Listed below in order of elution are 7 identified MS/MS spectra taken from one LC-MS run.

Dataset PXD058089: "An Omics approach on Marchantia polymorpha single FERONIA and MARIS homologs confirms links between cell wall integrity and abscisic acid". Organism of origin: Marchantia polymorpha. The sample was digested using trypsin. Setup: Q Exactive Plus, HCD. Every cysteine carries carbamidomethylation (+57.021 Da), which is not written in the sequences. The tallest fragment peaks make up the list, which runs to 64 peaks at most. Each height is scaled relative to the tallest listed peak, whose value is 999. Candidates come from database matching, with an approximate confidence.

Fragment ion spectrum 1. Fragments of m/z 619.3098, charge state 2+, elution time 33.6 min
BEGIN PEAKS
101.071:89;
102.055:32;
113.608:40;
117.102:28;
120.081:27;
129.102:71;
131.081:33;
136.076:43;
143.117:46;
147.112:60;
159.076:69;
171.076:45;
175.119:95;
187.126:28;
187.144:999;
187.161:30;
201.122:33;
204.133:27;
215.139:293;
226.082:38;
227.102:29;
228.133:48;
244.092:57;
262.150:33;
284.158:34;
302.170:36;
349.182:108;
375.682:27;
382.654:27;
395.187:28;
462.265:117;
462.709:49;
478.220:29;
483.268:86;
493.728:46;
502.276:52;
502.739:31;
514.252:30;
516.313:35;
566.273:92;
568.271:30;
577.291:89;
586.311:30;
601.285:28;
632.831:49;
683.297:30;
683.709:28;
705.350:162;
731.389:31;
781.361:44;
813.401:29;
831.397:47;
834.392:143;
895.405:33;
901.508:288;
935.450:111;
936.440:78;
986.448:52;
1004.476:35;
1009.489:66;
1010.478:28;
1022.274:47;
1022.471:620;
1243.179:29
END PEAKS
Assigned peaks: 187.144 -> a2; 1022.471 -> y9; 215.139 -> b2; 705.350 -> y6; 834.392 -> y7; 462.265 -> y4; 349.182 -> y3; 175.119 -> y1; 577.291 -> y5; 101.071 -> imm(Q); 244.092 -> int(QD); 302.170 -> b3; 284.158 -> b3-H2O; 262.150 -> y2; 201.122 -> int(LS); 102.055 -> imm(E); 502.739 -> y9-H2O++; 514.252 -> b5-H2O
Best match: TLSTEQDLSSR picked at isotope +1
Probability: 99%
Monoisotopic mass: 1235.5994 Da
Observed mass: 1236.605 Da (M+1 peak)

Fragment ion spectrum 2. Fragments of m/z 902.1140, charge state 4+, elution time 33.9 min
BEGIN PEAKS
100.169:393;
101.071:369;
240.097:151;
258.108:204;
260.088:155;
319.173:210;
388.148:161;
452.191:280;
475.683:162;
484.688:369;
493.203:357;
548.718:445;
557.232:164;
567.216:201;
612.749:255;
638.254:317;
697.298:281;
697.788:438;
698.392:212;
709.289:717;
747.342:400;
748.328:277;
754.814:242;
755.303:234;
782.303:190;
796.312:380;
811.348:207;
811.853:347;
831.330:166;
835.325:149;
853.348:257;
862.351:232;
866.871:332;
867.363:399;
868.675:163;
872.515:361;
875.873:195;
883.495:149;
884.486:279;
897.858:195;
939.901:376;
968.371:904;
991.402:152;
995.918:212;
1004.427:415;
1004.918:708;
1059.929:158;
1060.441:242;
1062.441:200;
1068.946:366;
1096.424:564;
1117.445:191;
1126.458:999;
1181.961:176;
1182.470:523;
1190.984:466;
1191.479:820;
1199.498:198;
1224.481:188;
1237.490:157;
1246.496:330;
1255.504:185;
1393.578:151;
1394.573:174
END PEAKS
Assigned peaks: 1126.458 -> y20++; 968.371 -> b11; 1191.479 -> y21++ isotope; 709.289 -> b8; 1096.424 -> b12; 1182.470 -> y11-NH3; 1190.984 -> y21++; 548.718 -> b12++; 1004.427 -> y18++; 747.342 -> y7; 796.312 -> b9; 939.901 -> y17++; 484.688 -> b11++; 101.071 -> imm(Q); 1068.946 -> y19++; 811.853 -> y15++ isotope; 866.871 -> y16-NH3++; 1246.496 -> y22-NH3++; 638.254 -> b7; 697.298 -> y13++; 452.191 -> b5; 853.348 -> b10; 612.749 -> b13++; 1060.441 -> y19-NH3++; 754.814 -> y14++; 862.351 -> y8; 995.918 -> y18-NH3++; 319.173 -> y3; 811.348 -> y15++; 258.108 -> b3; 567.216 -> b6; 1062.441 -> y10; 1199.498 -> y11; 1117.445 -> y20-H2O++; 1224.481 -> b13; 1181.961 -> y21-H2O++; 1394.573 -> y13 isotope; 475.683 -> b11-H2O++; 388.148 -> int(SGDQ); 1059.929 -> y19-H2O++; 260.088 -> int(SGD); 991.402 -> y9; 240.097 -> b3-H2O; 1393.578 -> y13; 835.325 -> b10-H2O
Best match: ADAGHDAASGDQQEDEEEQLN(deam)GHHAEDGEQNGSR picked at isotope +1
Probability: 90%
Monoisotopic mass: 3603.4239 Da
Observed mass: 3604.427 Da (M+1 peak)

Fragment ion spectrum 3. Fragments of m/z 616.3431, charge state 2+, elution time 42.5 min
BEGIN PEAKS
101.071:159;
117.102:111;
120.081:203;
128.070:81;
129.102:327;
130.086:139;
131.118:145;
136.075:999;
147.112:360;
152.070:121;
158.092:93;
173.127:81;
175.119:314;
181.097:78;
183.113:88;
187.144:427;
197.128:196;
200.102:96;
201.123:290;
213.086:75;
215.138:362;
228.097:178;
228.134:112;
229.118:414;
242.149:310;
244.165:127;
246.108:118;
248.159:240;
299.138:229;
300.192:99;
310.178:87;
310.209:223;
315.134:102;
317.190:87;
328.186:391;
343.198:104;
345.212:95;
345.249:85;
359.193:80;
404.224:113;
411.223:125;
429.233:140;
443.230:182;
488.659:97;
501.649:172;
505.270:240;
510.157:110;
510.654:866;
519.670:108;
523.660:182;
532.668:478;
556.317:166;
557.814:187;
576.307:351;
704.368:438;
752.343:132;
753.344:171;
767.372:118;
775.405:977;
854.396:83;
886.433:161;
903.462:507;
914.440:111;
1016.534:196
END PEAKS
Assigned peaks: 775.405 -> y8; 903.462 -> y9; 704.368 -> y7; 187.144 -> a2; 215.138 -> b2; 576.307 -> y6; 175.119 -> y1; 505.270 -> y5; 310.209 -> b3-H2O; 1016.534 -> y10; 197.128 -> b2-H2O; 443.230 -> y9-H2O++; 886.433 -> y9-NH3; 101.071 -> imm(Q); 404.224 -> y4; 343.198 -> int(TLQ); 158.092 -> y1-NH3; 317.190 -> y3
Best match: LTLQAQATSAAR picked at isotope +1
Probability: 99%
Monoisotopic mass: 1229.6728 Da
Observed mass: 1230.672 Da (M+1 peak)

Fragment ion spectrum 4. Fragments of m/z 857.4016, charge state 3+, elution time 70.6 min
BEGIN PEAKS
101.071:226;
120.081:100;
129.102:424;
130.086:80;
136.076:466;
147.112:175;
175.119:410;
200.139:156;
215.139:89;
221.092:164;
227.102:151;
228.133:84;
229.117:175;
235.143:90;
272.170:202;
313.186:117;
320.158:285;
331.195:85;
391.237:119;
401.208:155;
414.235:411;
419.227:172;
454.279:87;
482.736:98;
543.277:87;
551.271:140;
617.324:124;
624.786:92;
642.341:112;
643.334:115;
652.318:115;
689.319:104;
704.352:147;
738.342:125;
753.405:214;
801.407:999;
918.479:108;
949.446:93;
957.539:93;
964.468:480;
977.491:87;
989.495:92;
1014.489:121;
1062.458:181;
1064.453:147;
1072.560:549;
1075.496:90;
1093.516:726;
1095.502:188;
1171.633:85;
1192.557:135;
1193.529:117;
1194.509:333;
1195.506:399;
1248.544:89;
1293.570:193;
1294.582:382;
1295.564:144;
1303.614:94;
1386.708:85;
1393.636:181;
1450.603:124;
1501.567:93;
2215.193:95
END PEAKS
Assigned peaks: 801.407 -> y7; 1093.516 -> y9; 964.468 -> y8; 136.076 -> imm(Y); 414.235 -> b4; 175.119 -> y1; 101.071 -> imm(Q); 753.405 -> b7; 229.117 -> int(VE); 419.227 -> b8-NH3++; 200.139 -> b2; 401.208 -> y7++; 227.102 -> int(PE); 704.352 -> y6; 551.271 -> b10++; 738.342 -> b13++; 617.324 -> y5; 1014.489 -> b9; 652.318 -> y11-NH3++; 482.736 -> y8++; 1303.614 -> y11-NH3; 624.786 -> b11++; 1075.496 -> y9-H2O; 1248.544 -> b11; 215.139 -> int(LT); 228.133 -> int(QV)
Best match: AKVDPELTCSM(ox)QVEYPSEELAR picked at isotope +2
Probability: 95%
Monoisotopic mass: 2567.1884 Da
Observed mass: 2569.183 Da (M+2 peak)

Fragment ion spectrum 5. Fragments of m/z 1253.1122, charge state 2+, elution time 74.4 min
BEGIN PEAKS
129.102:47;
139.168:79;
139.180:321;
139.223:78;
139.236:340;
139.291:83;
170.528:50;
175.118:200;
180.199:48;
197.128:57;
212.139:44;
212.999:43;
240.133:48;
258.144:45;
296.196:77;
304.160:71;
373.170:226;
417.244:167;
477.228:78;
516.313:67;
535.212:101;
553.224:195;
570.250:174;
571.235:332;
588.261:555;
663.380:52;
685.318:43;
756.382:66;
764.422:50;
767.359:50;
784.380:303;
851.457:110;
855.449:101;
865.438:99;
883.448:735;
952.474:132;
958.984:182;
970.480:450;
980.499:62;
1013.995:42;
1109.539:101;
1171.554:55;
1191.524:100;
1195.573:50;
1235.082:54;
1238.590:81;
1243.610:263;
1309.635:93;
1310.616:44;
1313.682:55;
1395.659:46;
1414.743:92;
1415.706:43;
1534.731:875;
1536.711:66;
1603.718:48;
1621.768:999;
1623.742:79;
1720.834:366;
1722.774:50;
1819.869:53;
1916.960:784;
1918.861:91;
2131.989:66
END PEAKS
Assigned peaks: 1621.768 -> y14; 1534.731 -> y13; 1916.960 -> y17; 883.448 -> b8; 588.261 -> b5; 970.480 -> b9; 1720.834 -> y15; 571.235 -> b5-NH3; 784.380 -> b7; 1243.610 -> p-H2O++; 373.170 -> b3; 175.118 -> y1; 958.984 -> y17++; 570.250 -> b5-H2O; 417.244 -> y3; 952.474 -> b9-H2O; 851.457 -> y7; 1109.539 -> y9; 855.449 -> a8; 865.438 -> b8-H2O; 1309.635 -> y11; 1238.590 -> y10; 296.196 -> int(PVV); 304.160 -> y2; 516.313 -> y4; 756.382 -> a7; 980.499 -> y8; 197.128 -> int(PV); 663.380 -> y5; 764.422 -> y6; 1722.774 -> b16-H2O; 767.359 -> b7-NH3; 240.133 -> b2-H2O; 1395.659 -> b13; 258.144 -> b2; 685.318 -> b6; 1013.995 -> y18-H2O++
Best match: KEDSQPVVSPQAEEESTFVLER picked at isotope +1
Probability: 99%
Monoisotopic mass: 2503.2078 Da
Observed mass: 2504.210 Da (M+1 peak)

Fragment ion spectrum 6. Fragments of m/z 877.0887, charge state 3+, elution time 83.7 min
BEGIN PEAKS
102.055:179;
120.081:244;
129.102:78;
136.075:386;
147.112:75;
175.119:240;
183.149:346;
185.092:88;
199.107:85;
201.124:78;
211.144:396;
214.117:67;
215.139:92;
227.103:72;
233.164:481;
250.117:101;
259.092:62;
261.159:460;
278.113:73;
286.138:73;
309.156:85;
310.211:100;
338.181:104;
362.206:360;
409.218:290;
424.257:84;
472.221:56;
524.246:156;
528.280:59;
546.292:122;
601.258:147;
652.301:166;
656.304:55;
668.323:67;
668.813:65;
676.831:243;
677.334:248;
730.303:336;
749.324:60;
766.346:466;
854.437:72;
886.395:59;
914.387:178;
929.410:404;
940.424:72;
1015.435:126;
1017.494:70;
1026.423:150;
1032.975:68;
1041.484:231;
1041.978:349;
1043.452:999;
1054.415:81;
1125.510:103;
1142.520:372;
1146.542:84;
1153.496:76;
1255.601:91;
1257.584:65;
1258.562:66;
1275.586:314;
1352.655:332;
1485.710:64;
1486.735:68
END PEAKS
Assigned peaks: 1043.452 -> y8; 233.164 -> a2; 766.346 -> y6; 261.159 -> b2; 929.410 -> y7; 211.144 -> int(PL); 136.075 -> imm(Y); 1142.520 -> y9; 362.206 -> b3; 1041.978 -> y17++ isotope; 183.149 -> int(PL-CO); 730.303 -> int(PPNYEE); 1352.655 -> y11; 1275.586 -> b11; 409.218 -> y3; 677.334 -> y11++ isotope; 120.081 -> imm(F); 676.831 -> y11++; 175.119 -> y1; 1041.484 -> y17++; 102.055 -> imm(E); 652.301 -> y5; 524.246 -> y4; 1026.423 -> y8-NH3; 601.258 -> int(PPNYE); 546.292 -> b5; 338.181 -> y2; 250.117 -> int(NY-CO); 310.211 -> int(PLV); 215.139 -> int(IT); 1255.601 -> y10; 185.092 -> int(PS); 199.107 -> int(TP); 309.156 -> int(PPN); 1146.542 -> b10; 424.257 -> int(PLVN); 286.138 -> int(TPS); 278.113 -> int(NY); 227.103 -> int(EP); 854.437 -> b8; 1017.494 -> b9; 1032.975 -> y17-NH3++; 668.323 -> y11-NH3++; 214.117 -> int(VN); 1258.562 -> b11-NH3; 1257.584 -> b11-H2O; 1485.710 -> b13; 259.092 -> int(EE); 749.324 -> y6-NH3; 528.280 -> b5-H2O; 472.221 -> int(PPNY); 656.304 -> int(PSPPNY)
Best match: FITPSPPNYEEPLVNYNQDAYR picked at isotope +2
Probability: 99%
Monoisotopic mass: 2626.2340 Da
Observed mass: 2628.244 Da (M+2 peak)

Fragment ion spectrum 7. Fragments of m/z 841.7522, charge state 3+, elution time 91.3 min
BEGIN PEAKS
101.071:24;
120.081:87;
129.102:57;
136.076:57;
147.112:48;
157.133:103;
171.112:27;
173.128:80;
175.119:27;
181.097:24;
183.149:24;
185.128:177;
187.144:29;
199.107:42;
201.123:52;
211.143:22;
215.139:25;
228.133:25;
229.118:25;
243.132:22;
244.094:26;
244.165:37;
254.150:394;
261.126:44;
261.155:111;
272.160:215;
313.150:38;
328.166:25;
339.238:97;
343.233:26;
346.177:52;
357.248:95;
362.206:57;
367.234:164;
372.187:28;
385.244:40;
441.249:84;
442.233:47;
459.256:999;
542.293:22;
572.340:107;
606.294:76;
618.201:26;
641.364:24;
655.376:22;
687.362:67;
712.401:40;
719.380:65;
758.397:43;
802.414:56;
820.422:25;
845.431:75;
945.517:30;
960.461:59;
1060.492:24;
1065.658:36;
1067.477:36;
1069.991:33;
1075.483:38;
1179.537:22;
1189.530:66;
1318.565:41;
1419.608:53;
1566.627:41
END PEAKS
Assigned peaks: 459.256 -> y4; 254.150 -> b3-H2O; 272.160 -> b3; 185.128 -> b2; 367.234 -> b4-H2O; 261.155 -> y2; 572.340 -> y5; 157.133 -> a2; 357.248 -> a4; 120.081 -> imm(F); 441.249 -> y4-H2O; 173.128 -> int(SI-CO); 606.294 -> int(PTFLM(ox)); 845.431 -> y8; 687.362 -> y6; 1189.530 -> y11; 719.380 -> int(PTFLM(ox)L); 960.461 -> y9; 362.206 -> y3; 129.102 -> y1-H2O; 1419.608 -> y13; 346.177 -> int(PTF); 201.123 -> int(SI); 147.112 -> y1; 442.233 -> y4-NH3; 261.126 -> int(LM(ox)); 758.397 -> y7; 199.107 -> int(PT); 1318.565 -> y12; 385.244 -> b4; 712.401 -> b7-H2O; 1075.483 -> y10; 313.150 -> int(PTN); 244.165 -> a3; 187.144 -> int(LT-CO); 171.112 -> int(PT-CO); 244.094 -> int(EN); 328.166 -> int(PTF-H2O); 215.139 -> int(LT); 229.118 -> int(DI); 183.149 -> int(IP-CO); 181.097 -> int(PT-H2O); 1060.492 -> y19-H2O++; 211.143 -> int(IP)
Best match: IASIPTFLM(ox)LTENDDSADIPTNK picked at isotope +1
Probability: 99%
Monoisotopic mass: 2521.2258 Da
Observed mass: 2522.235 Da (M+1 peak)